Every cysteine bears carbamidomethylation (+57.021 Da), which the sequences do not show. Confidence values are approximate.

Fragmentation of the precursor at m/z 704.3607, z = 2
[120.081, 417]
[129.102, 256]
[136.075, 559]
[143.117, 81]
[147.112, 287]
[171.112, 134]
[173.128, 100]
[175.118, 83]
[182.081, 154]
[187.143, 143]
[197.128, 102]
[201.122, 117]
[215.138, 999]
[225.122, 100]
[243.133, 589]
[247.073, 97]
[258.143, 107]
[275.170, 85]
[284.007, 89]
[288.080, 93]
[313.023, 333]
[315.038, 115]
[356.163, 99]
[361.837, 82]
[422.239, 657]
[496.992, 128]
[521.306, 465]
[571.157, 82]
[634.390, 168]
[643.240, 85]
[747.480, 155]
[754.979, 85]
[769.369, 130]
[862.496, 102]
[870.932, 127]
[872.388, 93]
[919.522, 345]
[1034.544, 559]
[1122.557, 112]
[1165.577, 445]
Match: ELMDGDIIVFQK
Probability correct: 0.99
Formula: C63H102N14O20S | Precursor error: -3.3 ppm | Explained intensity: 63% | Cleavages seen: 10 of 11 | From protein: Ubiquitin carboxyl-terminal hydrolase 7 (USP7, Q93009) | Protein positions: 759-770 | Protein's organism: Homo sapiens | Order not shown by the fragments: E1-L2
Marked peaks:
immonium F	120.081
y1-H2O	129.102
y1	147.112
a2	215.138
b2-H2O	225.122
b2	243.133
int MD	247.073
y2-NH3	258.143
y2	275.170
int DGD	288.080
b3-H2O	356.163
y3	422.239
y4	521.306
y5	634.390
b6-H2O	643.240
y6	747.480
y7	862.496
y8	919.522
y9	1034.544

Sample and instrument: The sample originates from Homo sapiens. Frag. method: HCD.